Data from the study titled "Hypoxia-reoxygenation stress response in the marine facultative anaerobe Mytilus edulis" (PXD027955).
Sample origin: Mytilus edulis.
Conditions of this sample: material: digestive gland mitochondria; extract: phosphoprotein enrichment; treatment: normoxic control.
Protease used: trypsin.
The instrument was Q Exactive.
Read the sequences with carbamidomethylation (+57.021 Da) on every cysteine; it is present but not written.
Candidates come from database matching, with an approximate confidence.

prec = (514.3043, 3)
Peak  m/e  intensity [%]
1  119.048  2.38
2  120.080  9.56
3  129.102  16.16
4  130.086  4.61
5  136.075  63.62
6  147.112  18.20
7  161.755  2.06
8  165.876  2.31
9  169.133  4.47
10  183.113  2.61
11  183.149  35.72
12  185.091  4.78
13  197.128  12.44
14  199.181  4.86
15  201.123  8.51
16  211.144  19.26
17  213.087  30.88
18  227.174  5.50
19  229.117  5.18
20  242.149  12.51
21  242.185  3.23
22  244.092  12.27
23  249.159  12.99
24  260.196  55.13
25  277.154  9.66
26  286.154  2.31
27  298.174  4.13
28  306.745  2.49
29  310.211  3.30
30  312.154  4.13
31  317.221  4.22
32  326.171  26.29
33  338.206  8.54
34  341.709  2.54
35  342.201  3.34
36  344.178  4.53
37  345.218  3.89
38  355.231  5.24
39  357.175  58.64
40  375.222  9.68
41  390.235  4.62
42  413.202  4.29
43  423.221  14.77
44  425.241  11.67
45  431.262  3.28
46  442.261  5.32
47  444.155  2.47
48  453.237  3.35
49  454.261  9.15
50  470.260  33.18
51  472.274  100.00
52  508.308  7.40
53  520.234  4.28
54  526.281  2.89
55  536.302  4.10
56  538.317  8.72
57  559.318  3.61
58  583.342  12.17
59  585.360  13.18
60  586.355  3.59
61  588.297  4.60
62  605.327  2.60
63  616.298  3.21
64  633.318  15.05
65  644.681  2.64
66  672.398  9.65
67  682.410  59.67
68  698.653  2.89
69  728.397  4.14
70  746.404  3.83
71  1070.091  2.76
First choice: LDQLIYIPLPDLK
Probability correct: 0.99
Runners-up: nothing close
Formula: C74H121N15O20; Calculated mass: 1539.8912 Da; Precursor mass error: -0.1 ppm; Intensity explained: 80%; Bond coverage: 11 of 12; Protein: VCP (MEDL_2453, A0A8S3PVZ6); Location: 544-556; Protein's organism: Mytilus edulis; Observed mass: 1539.891 Da
Annotation:
ion	m/z
y1-H2O	129.102
y1-NH3	130.086
immonium Y	136.075
y1	147.112
internal IP-CO	183.149
internal PD-CO	185.091
internal LI-CO	199.181
a2	201.123
internal IP	211.144
internal PD	213.087
internal LI	227.174
b2	229.117
internal QL	242.149
y2-H2O	242.185
internal DQ	244.092
internal IY-CO	249.159
y2	260.196
internal IY	277.154
internal LPD	326.171
y6++	341.709
internal QLI	355.231
b3	357.175
y3	375.222
internal LIY	390.235
internal PLPD	423.221
a4	442.261
y4-H2O	454.261
b4	470.260
y4	472.274
internal PLPDL	536.302
b5	583.342
y5	585.360
y6	682.410
b6-H2O	728.397
b6	746.404